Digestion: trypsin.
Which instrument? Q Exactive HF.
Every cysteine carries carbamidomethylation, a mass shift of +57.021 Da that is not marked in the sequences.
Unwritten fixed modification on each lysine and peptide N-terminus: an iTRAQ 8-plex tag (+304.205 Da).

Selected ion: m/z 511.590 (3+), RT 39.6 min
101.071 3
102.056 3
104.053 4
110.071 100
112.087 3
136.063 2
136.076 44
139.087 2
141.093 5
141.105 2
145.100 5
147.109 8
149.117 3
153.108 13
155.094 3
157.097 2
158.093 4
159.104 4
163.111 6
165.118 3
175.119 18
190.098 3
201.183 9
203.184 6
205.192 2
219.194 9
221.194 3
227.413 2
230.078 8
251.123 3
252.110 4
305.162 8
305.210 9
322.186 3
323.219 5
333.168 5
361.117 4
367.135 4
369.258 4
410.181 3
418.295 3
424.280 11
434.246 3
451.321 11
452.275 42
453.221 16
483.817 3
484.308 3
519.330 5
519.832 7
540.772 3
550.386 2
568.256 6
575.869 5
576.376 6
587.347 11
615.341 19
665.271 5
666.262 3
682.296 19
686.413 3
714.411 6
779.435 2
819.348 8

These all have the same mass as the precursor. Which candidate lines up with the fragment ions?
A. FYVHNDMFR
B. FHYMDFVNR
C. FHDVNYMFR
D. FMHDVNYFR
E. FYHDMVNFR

Answer: A, FYVHNDMFR.

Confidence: 99%
What each peak is:
| m/z | ion |
|---|---|
| 110.07 | Imm-H |
| 136.08 | Imm-Y |
| 452.28 | b1 |
| 682.30 | y5 |
| 615.34 | b2 |
| 175.12 | y1 |
| 453.22 | y3 |
| 587.35 | a2 |
| 424.28 | a1 |
| 305.21 | tag ion |
| 819.35 | y6 |
| 305.16 | y2-17 |
| 230.08 | internal-ND |
| 714.41 | b3 |
| 568.26 | y4 |
| 665.27 | y5-17 |
| 252.11 | internal-HN |
| 367.14 | internal-HND |
| 158.09 | y1-17 |
| 361.12 | internal-NDM |
| 104.05 | Imm-M |
| 410.18 | y6^2 |
| 112.09 | Imm-R-17 |
| 686.41 | a3 |
| 540.77 | b6^2 |
| 322.19 | y2 |